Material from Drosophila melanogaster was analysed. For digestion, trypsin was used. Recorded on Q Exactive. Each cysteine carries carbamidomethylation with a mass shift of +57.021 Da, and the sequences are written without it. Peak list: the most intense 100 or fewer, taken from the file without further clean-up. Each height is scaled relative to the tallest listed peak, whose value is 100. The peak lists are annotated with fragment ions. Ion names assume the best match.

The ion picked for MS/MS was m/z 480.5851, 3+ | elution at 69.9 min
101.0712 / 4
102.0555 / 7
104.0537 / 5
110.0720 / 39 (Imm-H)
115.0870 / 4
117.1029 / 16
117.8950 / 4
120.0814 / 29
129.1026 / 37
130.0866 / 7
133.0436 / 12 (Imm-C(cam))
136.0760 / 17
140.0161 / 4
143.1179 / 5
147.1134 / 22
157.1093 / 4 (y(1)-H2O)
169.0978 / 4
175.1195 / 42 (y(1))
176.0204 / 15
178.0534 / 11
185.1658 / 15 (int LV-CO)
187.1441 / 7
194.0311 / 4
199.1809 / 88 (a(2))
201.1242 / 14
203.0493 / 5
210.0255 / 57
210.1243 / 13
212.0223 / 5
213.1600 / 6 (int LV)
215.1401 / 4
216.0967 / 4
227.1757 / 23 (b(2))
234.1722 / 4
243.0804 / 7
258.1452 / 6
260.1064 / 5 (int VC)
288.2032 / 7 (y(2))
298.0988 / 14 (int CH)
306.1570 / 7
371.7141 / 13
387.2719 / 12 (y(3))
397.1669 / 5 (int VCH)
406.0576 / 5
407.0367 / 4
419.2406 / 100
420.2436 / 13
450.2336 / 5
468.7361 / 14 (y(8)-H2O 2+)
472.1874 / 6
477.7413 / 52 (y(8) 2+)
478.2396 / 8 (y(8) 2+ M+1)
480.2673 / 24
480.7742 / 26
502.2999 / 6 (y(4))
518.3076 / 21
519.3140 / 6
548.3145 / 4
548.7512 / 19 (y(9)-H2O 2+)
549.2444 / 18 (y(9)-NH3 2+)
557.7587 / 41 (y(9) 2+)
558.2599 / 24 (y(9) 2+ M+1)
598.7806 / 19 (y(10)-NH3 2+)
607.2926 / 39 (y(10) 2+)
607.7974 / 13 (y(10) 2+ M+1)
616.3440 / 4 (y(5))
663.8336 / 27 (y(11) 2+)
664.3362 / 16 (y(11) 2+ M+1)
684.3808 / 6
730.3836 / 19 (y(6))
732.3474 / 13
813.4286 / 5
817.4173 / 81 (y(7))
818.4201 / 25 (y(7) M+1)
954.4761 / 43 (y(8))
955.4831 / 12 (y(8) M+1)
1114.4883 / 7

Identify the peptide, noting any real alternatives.
LLVCHSNNDVLR, high, 99%

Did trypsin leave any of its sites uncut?
No, none.